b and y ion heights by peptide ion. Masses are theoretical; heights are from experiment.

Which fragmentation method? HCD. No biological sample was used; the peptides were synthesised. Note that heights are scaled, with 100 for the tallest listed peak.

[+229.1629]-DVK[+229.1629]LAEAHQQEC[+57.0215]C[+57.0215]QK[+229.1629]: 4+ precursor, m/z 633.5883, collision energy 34
332.686   5.0 <y3^2>; 345.197   7.0 <b1>; 376.276   37.0 <y1>
401.265   3.0 <b3^2>; 412.701   9.0 <y4^2>; 441.599   16.0 <b8^3>
444.266   1.0 <b2>; 457.807   5.0 <b4^2>; 484.285   57.0 <b9^3>
493.326   12.0 <b5^2>; 504.334   30.0 <y2>; 526.972   49.0 <b10^3>
541.252   2.0 <y6^2>; 557.847   72.0 <b6^2>; 569.986   46.0 <b11^3>
593.366   100.0 <b7^2>; 605.281   4.0 <y7^2>; 623.329   16.0 <b12^3>
661.895   71.0 <b8^2>; 664.365   36.0 <y3>; 673.811   4.0 <y8^2>
676.673   3.0 <b13^3>; 709.329   9.0 <y9^2>; 719.359   2.0 <b14^3>
725.925   21.0 <b9^2>; 729.719   3.0 <y14^3>; 789.954   4.0 <b10^2>
824.396   36.0 <y4>; 854.475   4.0 <b11^2>; 953.438   23.0 <y5>
985.645   1.0 <b5>; 1081.497   10.0 <y6>; 1114.687   2.0 <b6>
1185.724   5.0 <b7>; 1209.555   2.0 <y7>

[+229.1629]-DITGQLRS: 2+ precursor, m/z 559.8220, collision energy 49
106.050   3.0 <y1>; 262.151   9.0 <y2>; 345.197   100.0 <b1>
375.235   4.0 <y3>; 458.281   37.0 <b2>; 503.294   2.0 <y4>
559.329   32.0 <b3>; 560.315   12.0 <y5>; 616.350   30.0 <b4>
661.363   5.0 <y6>; 744.409   15.0 <b5>; 774.447   15.0 <y7>

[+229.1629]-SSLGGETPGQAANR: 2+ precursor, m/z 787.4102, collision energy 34
175.119   59.0 <y1>; 289.162   11.0 <y2>; 317.202   66.0 <b1>
360.199   14.0 <y3>; 404.234   66.0 <b2>; 431.236   22.0 <y4>
517.318   59.0 <b3>; 559.295   4.0 <y5>; 574.340   28.0 <b4>
616.316   7.0 <y6>; 631.361   14.0 <b5>; 713.369   70.0 <y7>
760.404   87.0 <b6>; 814.417   60.0 <y8>; 861.452   100.0 <b7>
943.459   6.0 <y9>; 1000.481   17.0 <y10>; 1015.526   8.0 <b9>
1057.502   55.0 <y11>; 1143.584   17.0 <b10>; 1170.586   20.0 <y12>
1214.621   12.0 <b11>; 1257.618   34.0 <y13>; 1285.659   8.0 <b12>
1399.702   17.0 <b13>

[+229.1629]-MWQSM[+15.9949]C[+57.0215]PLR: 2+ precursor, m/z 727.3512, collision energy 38
175.119   99.0 <y1>; 288.203   6.0 <y2>; 361.211   100.0 <b1>
385.256   57.0 <y3>; 545.286   30.0 <y4>; 547.290   48.0 <b2>
675.349   54.0 <b3>; 762.381   42.0 <b4>; 909.416   5.0 <b5>
1069.447   4.0 <b6>; 1093.492   4.0 <y8>

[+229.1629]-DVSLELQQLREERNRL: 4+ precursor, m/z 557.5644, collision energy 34
132.102   3.0 <y1>; 279.677   13.0 <y4^2>; 288.203   2.0 <y2>
344.198   100.0 <y5^2>; 345.197   18.0 <b1>; 402.246   3.0 <y3>
405.230   2.0 <y9^3>; 408.720   2.0 <y6^2>; 444.266   20.0 <b2>
447.916   20.0 <y10^3>; 485.611   43.0 <y11^3>; 486.770   2.0 <y7^2>
528.625   6.0 <y12^3>; 531.298   55.0 <b3>; 543.312   6.0 <y8^2>
566.320   3.0 <y13^3>; 595.331   4.0 <y14^3>; 607.342   6.0 <y9^2>
609.337   3.0 <b13^3>; 644.382   33.0 <b4>; 647.352   2.0 <b14^3>
671.371   16.0 <y10^2>; 687.390   2.0 <y5>; 699.385   2.0 <b15^3>
706.409   12.0 <b10^2>; 727.913   13.0 <y11^2>; 770.930   46.0 <b11^2>
773.424   43.0 <b5>; 792.434   7.0 <y12^2>; 835.452   5.0 <b12^2>
848.976   3.0 <y13^2>; 886.508   5.0 <b6>; 892.492   4.0 <y14^2>

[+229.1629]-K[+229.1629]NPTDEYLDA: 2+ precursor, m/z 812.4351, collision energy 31
205.082   4.0 <y2>; 318.166   2.0 <y3>; 507.803   89.0 <b5^2>
572.324   71.0 <b6^2>; 587.428   7.0 <b1>; 653.856   97.0 <b7^2>
701.471   8.0 <b2>; 710.398   56.0 <b8^2>; 767.911   100.0 <b9^2>
923.399   2.0 <y8>; 1014.598   4.0 <b5>; 1143.641   4.0 <b6>
1306.704   3.0 <b7>

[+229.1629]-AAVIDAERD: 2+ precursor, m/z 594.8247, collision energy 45
134.045   3.0 <y1>; 290.146   41.0 <y2>; 301.207   49.0 <b1>
372.244   86.0 <b2>; 419.188   10.0 <y3>; 471.313   89.0 <b3>
490.226   100.0 <y4>; 528.306   1.0 <b8^2>; 584.397   19.0 <b4>
605.253   7.0 <y5>; 699.424   73.0 <b5>; 718.337   5.0 <y6>
770.461   11.0 <b6>; 817.405   3.0 <y7>; 888.442   7.0 <y8>
899.504   6.0 <b7>

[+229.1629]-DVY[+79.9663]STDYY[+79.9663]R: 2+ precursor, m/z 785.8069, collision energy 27
175.119   34.0 <y1>; 345.197   36.0 <b1>; 418.149   11.0 <y2>
444.266   18.0 <b2>; 564.178   4.0 <y7^2>; 581.212   100.0 <y3>
687.295   16.0 <b3>; 696.239   8.0 <y4>; 774.327   6.0 <b4>
797.287   5.0 <y5>; 875.375   7.0 <b5>; 884.319   11.0 <y6>
990.402   78.0 <b6>; 1127.348   8.0 <y7>; 1153.465   12.0 <b7>
1226.417   18.0 <y8>; 1396.495   11.0 <b8>

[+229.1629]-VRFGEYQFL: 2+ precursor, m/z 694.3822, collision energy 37
132.102   10.0 <y1>; 279.170   23.0 <y2>; 329.239   6.0 <b1>
345.218   2.0 <b4^2>; 407.229   1.0 <y3>; 409.740   33.0 <b5^2>
485.340   4.0 <b2>; 491.271   20.0 <b6^2>; 555.301   100.0 <b7^2>
628.835   19.0 <b8^2>; 689.430   1.0 <b4>; 818.472   18.0 <b5>
981.536   12.0 <b6>; 1059.526   2.0 <y8>; 1109.594   16.0 <b7>
1256.662   1.0 <b8>

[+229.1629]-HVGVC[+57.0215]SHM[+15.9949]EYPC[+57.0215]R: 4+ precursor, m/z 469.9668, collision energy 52
175.119   33.0 <y1>; 184.118   14.0 <b1^2>; 216.605   1.0 <y3^2>
233.652   4.0 <b2^2>; 262.163   10.0 <b3^2>; 311.697   3.0 <b4^2>
335.150   8.0 <y2>; 367.229   100.0 <b1>; 432.202   27.0 <y3>
466.298   12.0 <b2>; 523.319   25.0 <b3>; 595.266   16.0 <y4>
622.387   9.0 <b4>; 724.308   6.0 <y5>; 782.418   2.0 <b5>
869.450   1.0 <b6>

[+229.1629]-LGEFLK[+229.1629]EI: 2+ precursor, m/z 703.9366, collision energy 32
343.254   57.5 <b1>; 400.276   12.5 <b2>; 529.318   36.3 <b3>
573.868   46.2 <b6^2>; 618.402   25.0 <y3>; 638.389   100.0 <b7^2>
676.387   22.5 <b4>; 731.486   17.5 <y4>; 789.471   17.5 <b5>
878.555   26.2 <y5>; 1007.597   6.2 <y6>; 1064.619   47.5 <y7>

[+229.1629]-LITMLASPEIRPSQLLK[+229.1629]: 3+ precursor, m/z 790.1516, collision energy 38
343.254   82.4 <b1>; 376.276   41.2 <y1>; 456.338   47.1 <b2>
489.360   17.7 <y2>; 557.386   29.4 <b3>; 592.390   100.0 <y8^2>
602.444   11.8 <y3>; 688.427   35.3 <b4>; 705.438   17.7 <y10^2>
727.934   23.5 <b11^2>; 748.954   17.7 <y11^2>; 784.472   41.2 <y12^2>
801.511   29.4 <b5>; 841.014   23.5 <y13^2>; 872.548   29.4 <b6>
906.534   17.7 <y14^2>; 914.587   47.1 <y6>; 957.058   41.2 <y15^2>
959.580   23.5 <b7>; 1013.600   35.3 <y16^2>; 1185.675   11.8 <b9>

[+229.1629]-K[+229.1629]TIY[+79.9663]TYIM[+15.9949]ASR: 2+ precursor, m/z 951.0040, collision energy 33
175.119   57.0 <y1>; 262.151   28.0 <y2>; 333.188   44.0 <y3>
480.223   24.0 <y4>; 573.322   7.0 <b5^2>; 587.428   100.0 <b1>
593.308   9.0 <y5>; 654.854   30.0 <b6^2>; 688.476   21.0 <b2>
711.396   32.0 <b7^2>; 756.371   4.0 <y6>; 784.914   18.0 <b8^2>
801.560   15.0 <b3>; 820.432   8.0 <b9^2>; 863.948   11.0 <b10^2>
1044.589   5.0 <b4>; 1100.448   4.0 <y8>; 1145.637   3.0 <b5>
1213.532   3.0 <y9>; 1308.701   6.0 <b6>; 1314.580   9.0 <y10>
1421.785   8.0 <b7>

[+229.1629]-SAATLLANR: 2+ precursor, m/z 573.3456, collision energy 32
175.119   57.0 <y1>; 289.162   6.0 <y2>; 317.202   25.0 <b1>
360.199   9.0 <y3>; 388.239   19.0 <b2>; 459.276   20.0 <b3>
473.283   9.0 <y4>; 560.324   59.0 <b4>; 586.367   10.0 <y5>
673.408   100.0 <b5>; 687.415   16.0 <y6>; 758.452   20.0 <y7>
786.492   55.0 <b6>; 829.489   29.0 <y8>; 857.529   34.0 <b7>
971.572   23.0 <b8>